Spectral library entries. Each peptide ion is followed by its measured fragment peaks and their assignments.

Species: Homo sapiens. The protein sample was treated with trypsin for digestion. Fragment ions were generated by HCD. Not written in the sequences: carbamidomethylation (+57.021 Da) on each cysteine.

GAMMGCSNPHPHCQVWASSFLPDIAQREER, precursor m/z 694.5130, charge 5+
101.071 28 a2
102.055 6 imm E
104.053 100 imm M
106.048 5
110.071 9 imm H
120.080 30 imm F
127.086 5
129.065 15 b2
129.102 7
130.065 15
133.042 6 imm C(cam)
136.075 10
137.116 5
159.091 36 imm W
167.080 5
173.127 9
175.118 11 y1
187.089 20
187.144 5
201.086 5
215.084 21
215.137 8
218.059 9 int(GC)
235.092 17 int(MM-28)
235.118 15 int(PH)
260.105 38 b3
263.087 6 int(MM)
304.160 18 y2
309.199 6
315.148 7
371.859 9 y9^3+
451.244 34 y7^2+
557.283 70 y9^2+
557.982 6
588.223 12
613.825 21 y10^2+
622.275 5 int(PHCQV)
623.758 10
637.757 15
653.243 7
654.245 8
686.396 11
687.359 27 y11^2+
689.285 5
696.370 11
697.347 6
703.273 12
719.264 9 b13^2+
730.890 22
731.387 28
732.374 5
756.370 7
756.859 7
761.361 7
766.095 5
766.331 16
766.814 7
768.799 10
770.358 10
770.602 18
770.855 17
771.103 19
774.393 79 y13^2+
777.385 6
783.301 5 b14^2+
784.274 7
799.360 7
803.116 6
803.369 26
803.611 21
803.861 27
809.394 18 y20^3+
809.906 72 y14^2+
812.399 6
812.907 7
815.441 5
831.842 8
832.830 13 b15^2+
836.121 11
836.469 13
855.411 7
887.433 14 y22^3+
894.450 5
897.856 6
902.481 5
902.949 56 y15^2+
903.449 68 y15^2+ iso1
928.516 7
939.458 5
952.488 12 y16^2+
954.462 9 y24^3+
954.786 20
961.390 5 b17^2+
1008.469 5
1026.806 11 y26^3+
1070.484 5 y27^3+
1096.530 12 y18^2+
1113.533 5
1213.577 8 y20^2+
1214.082 17 y20^2+ iso1
Confidence: 99%

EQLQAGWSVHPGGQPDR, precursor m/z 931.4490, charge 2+
110.071 4 imm H
129.066 7 int(AG)
129.102 1
147.077 4
147.113 2
159.092 2 imm W
175.119 16 y1
199.181 2
200.103 3 int(QA)
212.103 2 int(PGG)
213.088 1 int(PD)
230.114 2 a2
240.098 21 b2-18
241.082 4 b2-17
242.150 13 int(QL)
257.125 2 int(QAG)
258.109 35 b2
310.177 3
313.188 3 int(LQA)
325.187 4
329.147 2
340.162 2 int(PGGQ)
353.182 19 b3-18
370.174 4 y3-17
370.209 7 int(QLQ)
371.193 10 b3
387.199 13 y3
388.219 3
398.183 2
398.206 1
424.221 3
432.210 4 y8^2+
443.205 2 int(QAGW)
453.247 1
471.257 2 a4
481.241 10 b4-18
499.250 5 b4
510.247 2 int(WSVH)
515.259 3 y4
528.295 2
535.255 2
552.243 2 int(PGGQPD)
552.280 8 b5-18
554.303 2
567.269 3
570.286 5 b5
572.280 4 y5
609.299 5 b6-18
627.312 2 b6
629.299 6 y6
638.308 2
640.313 1
646.815 2 y12^2+
666.326 2
682.329 5 y13^2+
689.305 2
709.327 5 y7-17
726.353 100 y7
737.844 3 y14-17^2+
738.374 2
746.363 3 y14^2+
766.372 2
767.390 2
768.377 2
785.393 3 a7
795.387 2
802.898 6 y15^2+
813.387 4 b7
845.397 4 y8-18
863.412 40 y8
879.452 2
882.418 2 b8-18
900.429 3 b8
913.457 3
922.444 8 precursor-18^2+
962.481 14 y9
999.498 1 b9
1031.509 2 y10-18
1049.513 36 y10
1090.554 2
1108.547 4 a10
1118.537 3 b10-18
1136.549 9 b10
1189.555 2
1235.593 13 y11
1275.603 2
1292.403 2
1292.613 45 y12
1303.634 1
1346.618 3 y13-17
1347.655 2 b13
1363.650 39 y13
1457.685 2 b14-18
1474.682 6 y14-17
1491.708 17 y14
1587.787 2
1604.793 7 y15
1605.825 3
1687.797 2 b16
1688.805 3 b16 iso1
Confidence: 99%

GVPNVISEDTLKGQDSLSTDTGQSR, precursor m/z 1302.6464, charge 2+
110.071 4
113.892 2
117.516 3
118.012 3
120.081 12
129.102 4 a2
138.055 3
147.113 3
159.847 3
169.822 3
172.081 3
175.119 13 y1
191.894 3
204.087 4
206.492 3
212.103 26 int(PN)
221.235 3
227.069 3
229.130 6
262.152 5 y2
283.177 4
311.172 49 int(VPN)
313.187 3
314.871 3
368.192 3 b4
396.260 4
424.255 23 int(PNVI)
439.267 4 a5
447.232 6 y4
450.234 5 b5-17
467.262 32 b5
481.276 3
513.315 10
548.279 70 y5
552.350 4 a6
580.345 19 b6
595.905 3
640.332 3 int(PNVISE)
663.305 11 y6
692.417 5
714.473 5
755.358 15
764.354 6 y7
796.425 3 b8
847.421 6 y16^2+
851.386 28 y8
904.929 4 y17^2+
951.482 3
964.470 5 y9
969.482 5
982.949 5
1012.493 4 b10
1012.976 12 y19^2+
1051.502 56 y10
1061.020 4
1070.022 5
1097.583 6 a11
1107.566 3 b11-18
1108.570 4 b11-18 iso1
1119.047 6 y21^2+
1125.580 11 b11
1131.605 15
1166.529 11 y11
1180.895 3
1215.586 9 b24^2+
1216.089 17 y23-17^2+
1224.597 100 y23^2+
1231.653 3
1253.674 6 b12
1280.627 4
1286.086 3
1288.630 3
1293.634 23 precursor-18^2+
1295.603 3
1351.610 69 y13
1353.452 3
1439.749 4
1479.701 32 y14
1553.777 11 b15
1592.787 5 y15
1693.844 22 y16
1700.896 5
1808.857 6 y17
1938.910 5
2024.942 21 y19
2058.012 11
2138.009 5 y20
Confidence: 99%

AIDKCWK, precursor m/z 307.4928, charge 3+
110.071 11
119.049 3
120.080 68
129.092 3
129.102 90 y1-18
130.065 21
130.086 27 y1-17
132.080 4
133.127 11
136.075 26
137.103 18
137.116 56
139.086 3
143.081 3
147.045 3
147.112 27 y1
155.127 34
157.133 100 a2
159.091 14 imm W
170.059 3
173.129 3
181.138 3
183.112 3
184.108 5
185.128 4 b2
185.164 37
191.080 3
201.123 14
209.091 16
213.159 5
218.149 5
224.143 5
225.097 15
226.117 12
229.118 4
230.137 3
233.165 6
238.168 17
242.156 3
244.129 10
247.164 3
248.147 18
256.174 19
258.175 4
261.161 3
266.688 6
267.180 2
272.103 3
281.625 3
287.679 3
290.158 4
295.140 3
296.138 3
298.153 3
300.588 2
302.649 24 y4-17^2+
305.180 14
311.162 27 y4^2+
316.157 10
319.120 22
325.195 4
327.829 3
333.190 23 y2
335.180 4
343.204 40
344.211 3
347.117 15
353.197 3
359.670 6 y5-18^2+
360.163 11 y5-17^2+
361.232 9
365.125 3
368.675 47 y5^2+
386.141 3
391.192 3
404.159 14 int(DKC)
404.248 34
425.214 18 y6^2+
430.251 6
448.262 17
456.288 6
466.279 4
475.207 5 y3-18
476.200 11
487.355 3
493.221 74 y3
503.204 3
503.317 13
543.323 5
559.257 3
584.348 15
590.237 10 int(DKCW)
608.250 4
621.320 24 y4
623.316 3
656.410 4
718.338 4 y5-18
736.341 58 y5
738.336 3
Confidence: 99%